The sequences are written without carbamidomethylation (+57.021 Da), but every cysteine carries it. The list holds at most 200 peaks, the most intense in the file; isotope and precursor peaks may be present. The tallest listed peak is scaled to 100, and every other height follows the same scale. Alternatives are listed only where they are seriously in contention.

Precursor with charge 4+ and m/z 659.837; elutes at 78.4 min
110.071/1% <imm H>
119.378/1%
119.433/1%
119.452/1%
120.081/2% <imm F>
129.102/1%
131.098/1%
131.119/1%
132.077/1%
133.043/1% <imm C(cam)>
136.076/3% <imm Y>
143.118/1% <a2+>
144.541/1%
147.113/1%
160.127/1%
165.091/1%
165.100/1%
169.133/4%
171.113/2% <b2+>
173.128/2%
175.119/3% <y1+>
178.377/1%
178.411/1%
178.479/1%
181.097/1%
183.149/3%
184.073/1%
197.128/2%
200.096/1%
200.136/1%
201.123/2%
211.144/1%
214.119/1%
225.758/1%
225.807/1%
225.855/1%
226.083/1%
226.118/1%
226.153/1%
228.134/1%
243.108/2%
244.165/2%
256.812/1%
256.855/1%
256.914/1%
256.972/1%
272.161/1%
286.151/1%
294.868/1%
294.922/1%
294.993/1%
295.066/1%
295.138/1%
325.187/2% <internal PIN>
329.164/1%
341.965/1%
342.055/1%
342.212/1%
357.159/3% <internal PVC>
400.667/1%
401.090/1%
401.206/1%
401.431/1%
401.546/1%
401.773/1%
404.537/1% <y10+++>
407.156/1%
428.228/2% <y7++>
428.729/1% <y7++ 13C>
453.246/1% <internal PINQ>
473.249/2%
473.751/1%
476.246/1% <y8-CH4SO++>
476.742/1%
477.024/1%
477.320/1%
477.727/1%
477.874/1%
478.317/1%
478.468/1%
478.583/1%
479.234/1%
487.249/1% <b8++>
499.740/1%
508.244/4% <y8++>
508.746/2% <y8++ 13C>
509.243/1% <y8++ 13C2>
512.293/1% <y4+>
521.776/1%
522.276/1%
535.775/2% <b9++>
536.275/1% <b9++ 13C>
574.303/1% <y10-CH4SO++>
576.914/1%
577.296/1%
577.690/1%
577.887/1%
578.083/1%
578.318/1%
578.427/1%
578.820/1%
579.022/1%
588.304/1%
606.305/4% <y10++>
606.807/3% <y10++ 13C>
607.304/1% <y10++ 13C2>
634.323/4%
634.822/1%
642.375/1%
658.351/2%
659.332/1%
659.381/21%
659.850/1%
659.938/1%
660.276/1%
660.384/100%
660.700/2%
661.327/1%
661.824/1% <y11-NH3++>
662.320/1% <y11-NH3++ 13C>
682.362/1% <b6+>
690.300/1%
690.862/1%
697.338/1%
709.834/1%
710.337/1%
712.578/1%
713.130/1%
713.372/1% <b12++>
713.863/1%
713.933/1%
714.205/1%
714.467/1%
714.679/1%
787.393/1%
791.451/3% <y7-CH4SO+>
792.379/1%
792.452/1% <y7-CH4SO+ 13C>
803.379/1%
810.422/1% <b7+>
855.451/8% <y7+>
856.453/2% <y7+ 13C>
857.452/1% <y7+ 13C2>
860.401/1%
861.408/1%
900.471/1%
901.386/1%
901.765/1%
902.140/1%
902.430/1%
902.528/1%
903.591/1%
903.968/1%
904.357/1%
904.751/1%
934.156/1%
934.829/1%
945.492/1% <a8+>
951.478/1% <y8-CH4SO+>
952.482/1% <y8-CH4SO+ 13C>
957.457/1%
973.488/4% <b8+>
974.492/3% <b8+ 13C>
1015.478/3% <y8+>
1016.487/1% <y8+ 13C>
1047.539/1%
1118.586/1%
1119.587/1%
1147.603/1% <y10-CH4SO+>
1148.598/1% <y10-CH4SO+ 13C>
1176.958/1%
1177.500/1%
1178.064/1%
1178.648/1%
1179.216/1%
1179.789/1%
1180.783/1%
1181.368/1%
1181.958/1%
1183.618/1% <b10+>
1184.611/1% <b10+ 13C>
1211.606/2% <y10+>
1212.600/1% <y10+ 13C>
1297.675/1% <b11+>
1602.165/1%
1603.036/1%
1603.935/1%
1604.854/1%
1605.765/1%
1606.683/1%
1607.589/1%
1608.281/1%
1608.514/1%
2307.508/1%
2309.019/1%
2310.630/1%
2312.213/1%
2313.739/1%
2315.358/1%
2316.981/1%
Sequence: LGINFHQYPINQPVCPVM[+15.9949]SHIR
Estimated probability: 90%
Modified residues: oxidation on M18 | Chemical formula: C118H182N34O31S2 | Calculated mass: 2635.3152 Da | Share of listed intensity explained: 25% | Backbone bonds with an ion: 12 of 21 | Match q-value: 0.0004 | From protein: Catalase (A0A0F7SEQ8) | Taxon: Phaffia rhodozyma | Precursor neutral mass: 2635.319 Da | Stretches of unproven order: L1-G2, I3-H6, P13-V14, P16-M18, S19-I21

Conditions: Origin (species): Phaffia rhodozyma. Sample details: strain: CBS 6938; material: cells; time: 12 h culture; extract: K-ε-GG ubiquitin remnant peptide enrichment. The digest was prepared with trypsin. The measurements used Q Exactive HF-X as the mass spectrometer and HCD for fragmentation.